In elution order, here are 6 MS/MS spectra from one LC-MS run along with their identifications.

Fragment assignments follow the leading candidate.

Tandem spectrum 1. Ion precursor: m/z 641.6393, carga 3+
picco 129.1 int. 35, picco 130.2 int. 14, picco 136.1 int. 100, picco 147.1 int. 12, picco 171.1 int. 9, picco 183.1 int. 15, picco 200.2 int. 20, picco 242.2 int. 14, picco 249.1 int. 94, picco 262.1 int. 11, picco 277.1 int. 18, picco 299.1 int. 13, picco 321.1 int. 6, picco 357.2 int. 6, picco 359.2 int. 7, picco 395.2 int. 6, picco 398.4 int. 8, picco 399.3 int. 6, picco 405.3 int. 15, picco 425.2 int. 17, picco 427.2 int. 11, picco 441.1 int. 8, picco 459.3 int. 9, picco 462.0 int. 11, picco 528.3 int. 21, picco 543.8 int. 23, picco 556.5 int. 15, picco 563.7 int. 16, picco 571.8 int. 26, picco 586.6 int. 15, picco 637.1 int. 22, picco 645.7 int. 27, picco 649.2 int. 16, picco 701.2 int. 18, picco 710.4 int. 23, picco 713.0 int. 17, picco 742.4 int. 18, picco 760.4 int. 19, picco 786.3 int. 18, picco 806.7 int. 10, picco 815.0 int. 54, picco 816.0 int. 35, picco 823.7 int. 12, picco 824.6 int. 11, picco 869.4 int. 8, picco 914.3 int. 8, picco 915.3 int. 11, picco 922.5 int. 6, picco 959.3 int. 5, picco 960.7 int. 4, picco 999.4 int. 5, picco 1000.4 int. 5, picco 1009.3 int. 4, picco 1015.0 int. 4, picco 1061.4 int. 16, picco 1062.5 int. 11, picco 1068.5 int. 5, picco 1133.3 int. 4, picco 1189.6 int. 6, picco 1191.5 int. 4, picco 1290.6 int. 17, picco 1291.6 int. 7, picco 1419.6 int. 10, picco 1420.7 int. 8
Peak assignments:
- 129.1: y1-H2O
- 136.1: imm. Y
- 147.1: y1
- 249.1: a2
- 262.1: y2
- 277.1: b2
- 405.3: b3
- 425.2: y3
- 645.7: y10++
- 649.2: y5
- 710.4: y11++
- 786.3: y6
- 815.0: y13-H2O++
- 823.7: y13++
- 914.3: y7
- 1061.4: y8
- 1062.5: y8 M+1
- 1189.6: y9
- 1290.6: y10
- 1291.6: y10 M+1
- 1419.6: y11
- 1420.7: y11 M+1
Peptide candidates: {"YLQVETQFQHSHYDK": 0.99}

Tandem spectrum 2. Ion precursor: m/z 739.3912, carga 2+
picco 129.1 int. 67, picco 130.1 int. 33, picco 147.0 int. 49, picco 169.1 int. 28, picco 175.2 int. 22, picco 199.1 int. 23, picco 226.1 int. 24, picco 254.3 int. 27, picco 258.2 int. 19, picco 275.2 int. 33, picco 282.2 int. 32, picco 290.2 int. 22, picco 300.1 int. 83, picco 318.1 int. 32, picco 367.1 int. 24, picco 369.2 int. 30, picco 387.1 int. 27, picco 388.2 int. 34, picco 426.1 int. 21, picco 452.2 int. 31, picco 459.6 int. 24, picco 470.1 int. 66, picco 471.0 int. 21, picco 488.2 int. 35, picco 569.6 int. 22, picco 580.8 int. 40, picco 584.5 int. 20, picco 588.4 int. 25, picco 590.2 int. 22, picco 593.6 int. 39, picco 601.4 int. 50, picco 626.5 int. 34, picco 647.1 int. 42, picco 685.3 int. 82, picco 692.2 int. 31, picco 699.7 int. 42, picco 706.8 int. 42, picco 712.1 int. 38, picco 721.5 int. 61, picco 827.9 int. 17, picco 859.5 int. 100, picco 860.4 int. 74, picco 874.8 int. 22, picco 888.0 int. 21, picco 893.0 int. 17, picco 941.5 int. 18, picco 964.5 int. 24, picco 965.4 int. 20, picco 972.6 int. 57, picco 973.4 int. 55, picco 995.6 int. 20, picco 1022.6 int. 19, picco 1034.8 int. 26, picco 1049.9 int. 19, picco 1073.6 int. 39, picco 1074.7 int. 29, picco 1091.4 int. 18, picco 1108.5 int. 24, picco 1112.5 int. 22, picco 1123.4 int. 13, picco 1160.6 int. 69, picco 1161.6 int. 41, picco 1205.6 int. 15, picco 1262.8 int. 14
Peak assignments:
- 129.1: y1-H2O
- 147.0: y1
- 199.1: b2-H2O
- 258.2: y2-NH3
- 275.2: y2
- 290.2: a3
- 300.1: b3-H2O
- 318.1: b3
- 387.1: b4-H2O
- 388.2: y3
- 488.2: b5-H2O
- 580.8: y11++
- 588.4: y5
- 685.3: y6
- 859.5: y8
- 972.6: y9
- 1073.6: y10
- 1074.7: y10 M+1
- 1160.6: y11
- 1161.6: y11 M+1
Peptide candidates: {"(ac)-SSTSTISSPEAIKK": 0.99}

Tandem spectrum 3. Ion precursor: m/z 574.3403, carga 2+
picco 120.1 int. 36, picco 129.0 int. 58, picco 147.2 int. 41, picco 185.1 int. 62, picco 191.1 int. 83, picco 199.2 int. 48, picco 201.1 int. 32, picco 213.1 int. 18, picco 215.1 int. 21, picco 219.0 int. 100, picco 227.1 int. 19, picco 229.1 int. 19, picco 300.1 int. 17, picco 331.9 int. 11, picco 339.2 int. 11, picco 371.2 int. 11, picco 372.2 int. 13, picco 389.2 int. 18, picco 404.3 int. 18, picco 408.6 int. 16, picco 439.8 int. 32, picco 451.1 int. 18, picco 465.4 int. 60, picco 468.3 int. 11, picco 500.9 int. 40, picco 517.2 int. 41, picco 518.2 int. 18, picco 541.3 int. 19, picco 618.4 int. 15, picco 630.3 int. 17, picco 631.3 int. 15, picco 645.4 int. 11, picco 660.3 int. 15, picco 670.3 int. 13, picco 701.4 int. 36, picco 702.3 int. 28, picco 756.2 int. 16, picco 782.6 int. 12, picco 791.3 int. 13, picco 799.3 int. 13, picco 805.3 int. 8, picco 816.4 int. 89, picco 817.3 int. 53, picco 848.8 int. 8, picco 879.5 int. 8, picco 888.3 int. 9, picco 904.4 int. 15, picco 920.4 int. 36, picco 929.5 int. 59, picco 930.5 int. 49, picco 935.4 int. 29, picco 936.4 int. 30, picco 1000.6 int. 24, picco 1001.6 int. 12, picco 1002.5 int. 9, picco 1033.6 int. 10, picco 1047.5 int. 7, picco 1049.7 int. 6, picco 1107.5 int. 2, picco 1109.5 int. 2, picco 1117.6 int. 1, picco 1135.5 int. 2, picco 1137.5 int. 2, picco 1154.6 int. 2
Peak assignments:
- 129.0: y1-H2O
- 147.2: y1
- 191.1: a2
- 201.1: b2-H2O
- 219.0: b2
- 371.2: y3-H2O or b7-H2O++
- 372.2: y3-NH3
- 389.2: y3
- 465.4: y8++
- 500.9: y9++
- 517.2: y4
- 518.2: b5
- 630.3: y5
- 701.4: y6
- 816.4: y7
- 817.3: y7 M+1
- 929.5: y8
- 1000.6: y9
Peptide candidates: {"FAIDAIKLEK": 0.99}

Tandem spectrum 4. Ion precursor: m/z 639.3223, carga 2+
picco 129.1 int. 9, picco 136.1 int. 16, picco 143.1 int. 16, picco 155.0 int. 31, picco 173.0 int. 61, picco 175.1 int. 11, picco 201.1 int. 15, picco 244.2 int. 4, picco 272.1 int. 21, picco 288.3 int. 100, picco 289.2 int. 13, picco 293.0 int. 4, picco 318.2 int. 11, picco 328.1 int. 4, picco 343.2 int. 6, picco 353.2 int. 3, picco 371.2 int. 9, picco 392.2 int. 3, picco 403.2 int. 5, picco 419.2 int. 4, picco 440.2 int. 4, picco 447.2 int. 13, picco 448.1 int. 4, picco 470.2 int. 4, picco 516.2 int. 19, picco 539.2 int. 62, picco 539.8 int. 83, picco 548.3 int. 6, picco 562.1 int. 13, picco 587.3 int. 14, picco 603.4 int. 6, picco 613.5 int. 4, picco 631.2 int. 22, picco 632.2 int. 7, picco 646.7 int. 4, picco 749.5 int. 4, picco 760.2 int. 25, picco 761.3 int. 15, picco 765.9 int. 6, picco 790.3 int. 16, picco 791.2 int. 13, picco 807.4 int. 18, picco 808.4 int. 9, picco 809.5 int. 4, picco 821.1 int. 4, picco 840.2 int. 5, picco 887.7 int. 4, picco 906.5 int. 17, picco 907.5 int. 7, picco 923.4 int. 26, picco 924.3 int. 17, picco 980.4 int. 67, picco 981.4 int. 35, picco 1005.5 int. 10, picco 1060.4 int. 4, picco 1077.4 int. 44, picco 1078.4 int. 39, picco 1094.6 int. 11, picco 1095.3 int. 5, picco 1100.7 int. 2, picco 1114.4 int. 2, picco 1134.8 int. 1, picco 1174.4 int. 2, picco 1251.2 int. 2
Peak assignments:
- 136.1: imm. Y
- 173.0: a2
- 175.1: y1
- 201.1: b2
- 288.3: y2
- 403.2: y3
- 516.2: y4
- 539.2: y9++
- 631.2: y5
- 632.2: y5 M+1
- 760.2: y6
- 761.3: y6 M+1
- 923.4: y7
- 924.3: y7 M+1
- 980.4: y8
- 981.4: y8 M+1
- 1060.4: y9-NH3
- 1077.4: y9
Peptide candidates: {"SIPGYEDIDLR": 0.99}

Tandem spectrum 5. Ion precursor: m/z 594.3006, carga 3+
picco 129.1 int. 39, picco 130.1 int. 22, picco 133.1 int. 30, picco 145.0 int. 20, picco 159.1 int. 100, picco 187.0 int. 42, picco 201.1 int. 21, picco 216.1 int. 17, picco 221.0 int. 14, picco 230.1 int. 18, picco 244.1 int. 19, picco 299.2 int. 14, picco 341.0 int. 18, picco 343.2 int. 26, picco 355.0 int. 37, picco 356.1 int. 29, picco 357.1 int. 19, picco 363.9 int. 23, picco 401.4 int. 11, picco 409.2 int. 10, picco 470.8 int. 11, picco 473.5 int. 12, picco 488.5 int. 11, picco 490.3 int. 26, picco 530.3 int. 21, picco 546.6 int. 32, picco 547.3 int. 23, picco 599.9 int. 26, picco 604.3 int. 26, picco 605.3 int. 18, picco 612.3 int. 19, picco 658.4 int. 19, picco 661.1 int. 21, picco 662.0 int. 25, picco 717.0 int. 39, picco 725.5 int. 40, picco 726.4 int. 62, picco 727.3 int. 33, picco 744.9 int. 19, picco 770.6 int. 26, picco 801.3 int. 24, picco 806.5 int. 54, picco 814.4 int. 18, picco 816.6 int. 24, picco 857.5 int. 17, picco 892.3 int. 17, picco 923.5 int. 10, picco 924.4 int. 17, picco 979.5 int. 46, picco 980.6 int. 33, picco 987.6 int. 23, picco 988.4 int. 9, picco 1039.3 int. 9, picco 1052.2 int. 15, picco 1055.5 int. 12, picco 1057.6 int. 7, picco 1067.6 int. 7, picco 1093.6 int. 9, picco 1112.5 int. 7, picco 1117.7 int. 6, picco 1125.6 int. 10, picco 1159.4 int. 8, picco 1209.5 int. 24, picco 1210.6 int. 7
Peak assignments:
- 145.0: b2
- 159.1: imm. W
- 201.1: y3++
- 401.4: y3
- 490.3: y8++
- 530.3: y4
- 546.6: y13+++ or y9++
- 604.3: y10++
- 658.4: y5
- 726.4: y12++
- 892.3: y7
- 979.5: y8
- 980.6: y8 M+1
Peptide candidates: {"SGWENDISSFKEIIR": 0.99}

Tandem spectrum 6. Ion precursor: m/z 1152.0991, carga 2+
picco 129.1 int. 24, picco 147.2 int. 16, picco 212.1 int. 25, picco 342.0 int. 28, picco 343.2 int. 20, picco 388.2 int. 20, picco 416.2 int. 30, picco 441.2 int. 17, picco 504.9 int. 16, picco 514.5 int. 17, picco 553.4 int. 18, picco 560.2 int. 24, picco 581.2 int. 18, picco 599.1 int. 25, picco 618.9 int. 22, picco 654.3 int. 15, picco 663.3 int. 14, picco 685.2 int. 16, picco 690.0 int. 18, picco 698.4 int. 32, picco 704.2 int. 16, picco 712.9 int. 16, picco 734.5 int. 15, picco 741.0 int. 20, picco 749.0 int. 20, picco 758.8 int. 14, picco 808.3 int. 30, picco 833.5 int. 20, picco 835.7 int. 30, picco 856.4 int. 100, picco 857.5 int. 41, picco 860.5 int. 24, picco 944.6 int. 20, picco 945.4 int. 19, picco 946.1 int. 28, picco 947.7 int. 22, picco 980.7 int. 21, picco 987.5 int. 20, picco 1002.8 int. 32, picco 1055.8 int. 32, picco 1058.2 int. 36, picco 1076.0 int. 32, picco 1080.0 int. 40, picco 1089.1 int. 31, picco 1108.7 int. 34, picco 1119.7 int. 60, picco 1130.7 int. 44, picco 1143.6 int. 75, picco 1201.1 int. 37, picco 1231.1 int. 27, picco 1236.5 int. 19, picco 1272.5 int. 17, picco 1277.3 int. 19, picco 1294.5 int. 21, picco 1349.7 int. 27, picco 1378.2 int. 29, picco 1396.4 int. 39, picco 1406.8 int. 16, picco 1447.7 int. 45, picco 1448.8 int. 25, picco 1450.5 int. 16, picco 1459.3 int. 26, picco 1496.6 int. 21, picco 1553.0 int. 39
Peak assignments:
- 129.1: a1 or y1-H2O
- 147.2: y1
- 553.4: b5
- 581.2: y5
- 654.3: b6
- 663.3: y6-NH3 or b13++
- 808.3: y8
- 856.4: b8
- 857.5: b8 M+1
- 1236.5: b12-H2O
- 1447.7: y15
- 1448.8: y15 M+1
Peptide candidates: {"RVSPLTSDPTEAAAVGAVEASFK": 0.99}

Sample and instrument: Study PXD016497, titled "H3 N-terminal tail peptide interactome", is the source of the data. The origin of the sample is Xenopus laevis. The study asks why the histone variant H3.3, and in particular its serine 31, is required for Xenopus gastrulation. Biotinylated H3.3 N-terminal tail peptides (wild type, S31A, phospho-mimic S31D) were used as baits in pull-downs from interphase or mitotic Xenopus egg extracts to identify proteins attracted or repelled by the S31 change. Sample details: material: egg extract; extract: biotinylated H3.3 N-terminal tail peptide pull-down, streptavidin beads. Proteolysis: trypsin. Note that the data were acquired on Orbitrap Fusion with HCD fragmentation. Fragment tolerance: 0.5 m/z.